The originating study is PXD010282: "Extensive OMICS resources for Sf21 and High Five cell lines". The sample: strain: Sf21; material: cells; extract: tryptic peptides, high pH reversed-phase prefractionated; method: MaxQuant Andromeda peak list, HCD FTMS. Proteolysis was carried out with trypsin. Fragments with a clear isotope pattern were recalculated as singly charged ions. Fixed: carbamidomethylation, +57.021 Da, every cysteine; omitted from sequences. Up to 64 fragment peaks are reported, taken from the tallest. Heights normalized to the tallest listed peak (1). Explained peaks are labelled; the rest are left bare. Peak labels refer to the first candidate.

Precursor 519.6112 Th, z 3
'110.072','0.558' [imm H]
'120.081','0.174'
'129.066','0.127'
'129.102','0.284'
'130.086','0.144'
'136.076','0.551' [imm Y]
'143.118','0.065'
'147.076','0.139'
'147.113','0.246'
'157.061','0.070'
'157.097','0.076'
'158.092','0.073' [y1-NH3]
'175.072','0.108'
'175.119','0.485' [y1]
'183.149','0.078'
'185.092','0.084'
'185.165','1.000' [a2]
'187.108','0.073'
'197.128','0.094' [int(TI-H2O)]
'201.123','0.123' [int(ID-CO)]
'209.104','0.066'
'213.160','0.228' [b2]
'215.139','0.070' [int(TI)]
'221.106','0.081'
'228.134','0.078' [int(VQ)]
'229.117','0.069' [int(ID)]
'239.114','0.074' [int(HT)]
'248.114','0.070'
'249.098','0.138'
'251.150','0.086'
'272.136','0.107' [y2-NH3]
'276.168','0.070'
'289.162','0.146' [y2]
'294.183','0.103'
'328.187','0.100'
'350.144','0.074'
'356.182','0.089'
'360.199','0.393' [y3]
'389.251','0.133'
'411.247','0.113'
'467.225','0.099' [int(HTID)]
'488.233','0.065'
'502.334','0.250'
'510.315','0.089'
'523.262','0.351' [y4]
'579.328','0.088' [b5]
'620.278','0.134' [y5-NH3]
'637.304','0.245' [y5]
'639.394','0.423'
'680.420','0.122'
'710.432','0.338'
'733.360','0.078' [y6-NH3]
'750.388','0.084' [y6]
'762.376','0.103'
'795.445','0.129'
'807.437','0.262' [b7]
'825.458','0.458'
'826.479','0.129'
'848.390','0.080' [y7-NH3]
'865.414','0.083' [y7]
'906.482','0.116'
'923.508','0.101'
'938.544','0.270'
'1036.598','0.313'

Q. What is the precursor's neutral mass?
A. Neutral mass: 1555.812 Da; formula: (m/z − 1.00728) × 3.

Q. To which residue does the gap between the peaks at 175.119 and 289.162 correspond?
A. A gap of 114.043 fits asparagine (N), residue mass 114.043.

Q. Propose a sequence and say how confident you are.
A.
1) LVQHTIDLNYANR, probability 0.99

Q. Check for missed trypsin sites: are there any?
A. None were missed.

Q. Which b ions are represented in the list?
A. b2, b5 and b7.